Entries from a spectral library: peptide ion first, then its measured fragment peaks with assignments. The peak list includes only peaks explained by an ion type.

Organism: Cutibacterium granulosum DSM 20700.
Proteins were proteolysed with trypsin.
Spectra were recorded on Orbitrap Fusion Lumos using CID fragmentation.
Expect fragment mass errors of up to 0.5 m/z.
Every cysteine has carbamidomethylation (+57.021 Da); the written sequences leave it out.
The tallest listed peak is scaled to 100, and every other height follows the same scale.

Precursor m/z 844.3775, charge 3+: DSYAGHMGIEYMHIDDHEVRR
348.13 (15)[b3-H2O] 348.77 (49)[y5++] 366.19 (18)[b3] 406.35 (22)[y6++]
430.27 (18)[y3] 522.26 (12)[b10-H2O++] 534.29 (13)[y12+++] 631.28 (52)[b6]
632.17 (16)[b6 M+1] 696.47 (67)[y5] 697.37 (25)[y5 M+1] 722.86 (14)[y18+++]
734.32 (19)[a7 or b19+++] 762.40 (57)[b7] 777.31 (33)[y19+++] 794.40 (15)[y6-NH3 or b14-H2O++]
800.58 (44)[y12++] 806.38 (32)[y20+++] 819.30 (26)[b8] 885.75 (100)[y14++]
932.45 (20)[b9] 942.19 (24)[y15-H2O++] 950.89 (39)[y15++] 1010.65 (16)[y16-H2O++]
1019.66 (27)[y16++] 1039.70 (18)[y8] 1048.03 (56)[y17++] 1061.57 (24)[b10]
1074.74 (24)[y18-H2O++] 1179.28 (12)[b20++] 1720.84 (13)[b15] 1835.81 (19)[b16]
1836.82 (16)[b16 M+1]
Certainty: 0.99

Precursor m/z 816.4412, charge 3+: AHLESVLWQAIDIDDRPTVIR
322.14 (31)[b3] 371.69 (22)[y6++] 451.23 (8)[b4] 471.26 (5)[y4-NH3]
619.34 (20)[b6-H2O] 637.36 (13)[b6] 638.46 (7)[b6 M+1] 666.42 (9)[y17+++]
732.36 (5)[b7-H2O] 741.46 (19)[y6] 750.33 (22)[b7] 751.32 (12)[b7 M+1]
756.71 (10)[y13++] 792.72 (10)[y20+++] 849.65 (18)[y14++] 856.62 (13)[y7]
905.99 (17)[y15++] 936.52 (11)[b8] 937.46 (7)[b8 M+1] 955.60 (6)[y16++]
999.35 (35)[y17++] 1063.75 (38)[y18++] 1120.38 (100)[y19++]
Certainty: 0.99

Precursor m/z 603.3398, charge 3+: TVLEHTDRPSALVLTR
173.07 (16)[a2] 175.10 (3)[y1] 201.06 (15)[b2] 314.26 (3)[b3]
443.23 (11)[b4] 444.32 (3)[b4 M+1] 456.15 (12)[y12+++] 477.09 (9)[b8++]
488.39 (7)[y4] 506.78 (10)[y9++] 536.83 (37)[y14+++] 580.37 (6)[b5]
597.49 (8)[precursor-H2O+++] 615.23 (16)[y11++] 681.33 (8)[b6] 683.72 (36)[y12++]
748.34 (35)[y13++] 796.38 (8)[b7] 804.78 (100)[y14++] 856.47 (8)[y8]
857.48 (5)[y8 M+1]
Certainty: 0.99

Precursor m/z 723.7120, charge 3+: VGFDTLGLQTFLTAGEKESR
262.16 (7)[y2] 304.19 (3)[b3] 419.17 (12)[b4] 420.12 (5)[b4 M+1]
502.28 (10)[b5-H2O or y4-NH3] 519.23 (4)[y4] 520.36 (9)[b5] 521.36 (4)[b5 M+1]
615.35 (19)[b6-H2O] 619.88 (3)[y11++] 630.36 (4)[y5-H2O] 633.41 (31)[b6]
705.29 (9)[y6] 706.47 (4)[y6 M+1] 769.24 (100)[y14++] 803.52 (6)[b8]
825.65 (23)[y15++] 826.33 (21)[b16++] 876.29 (26)[y16++] 933.88 (31)[y17++]
1007.24 (11)[y18++]
Certainty: 0.99